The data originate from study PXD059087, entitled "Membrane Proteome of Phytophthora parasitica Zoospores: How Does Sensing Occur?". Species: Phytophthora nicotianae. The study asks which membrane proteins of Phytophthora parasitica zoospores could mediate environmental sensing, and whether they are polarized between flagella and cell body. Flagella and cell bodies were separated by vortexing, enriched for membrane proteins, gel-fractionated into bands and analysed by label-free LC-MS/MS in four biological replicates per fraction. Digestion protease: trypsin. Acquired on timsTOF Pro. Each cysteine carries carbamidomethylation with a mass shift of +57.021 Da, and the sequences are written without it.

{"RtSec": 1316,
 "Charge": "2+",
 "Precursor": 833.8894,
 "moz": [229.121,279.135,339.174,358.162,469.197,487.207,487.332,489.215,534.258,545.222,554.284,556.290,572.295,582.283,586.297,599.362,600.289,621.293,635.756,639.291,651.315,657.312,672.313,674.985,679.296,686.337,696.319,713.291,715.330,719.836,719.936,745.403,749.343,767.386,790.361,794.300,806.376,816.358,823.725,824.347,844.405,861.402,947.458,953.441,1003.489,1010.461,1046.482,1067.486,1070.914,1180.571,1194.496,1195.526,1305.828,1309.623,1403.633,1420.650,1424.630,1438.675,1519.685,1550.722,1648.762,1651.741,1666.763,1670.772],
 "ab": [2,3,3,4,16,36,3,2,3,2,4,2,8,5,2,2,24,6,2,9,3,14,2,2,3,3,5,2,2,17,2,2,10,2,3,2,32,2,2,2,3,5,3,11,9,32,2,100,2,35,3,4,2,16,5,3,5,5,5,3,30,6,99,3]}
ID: EVEEIGGFGQM[Oxidation]TQ[Deamidated]PK
Assignment confidence: good, 90%
Mods: oxidation on M11 and deamidation on Q13; Calculated monoisotopic mass: 1665.7556 Da; Explained intensity: 78%; Bond coverage: 9 of 14; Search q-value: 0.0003; Protein: ATP synthase F1, delta subunit (AM587_10004039, W2HKT2); Taxon: Phytophthora nicotianae
Fragment annotation:
1067.486 y(10)
1666.763 precursor
487.207 b(4)
1180.571 y(11)
806.376 y(7)
1010.461 y(9)
600.289 b(5)
719.836 y(13)++
1309.623 y(12)
469.197 b(4)-H2O
657.312 b(6)
953.441 y(8)
749.343 y(6)
639.291 b(6)-H2O
1003.489 y(10)-CH4SO
572.295 a(5)
621.293 y(5)
696.319 b(7)-H2O
582.283 b(5)-H2O
1438.675 y(13)
861.402 b(8)
358.162 b(3)
1420.650 y(13)-H2O
229.121 b(2)
1046.482 b(10)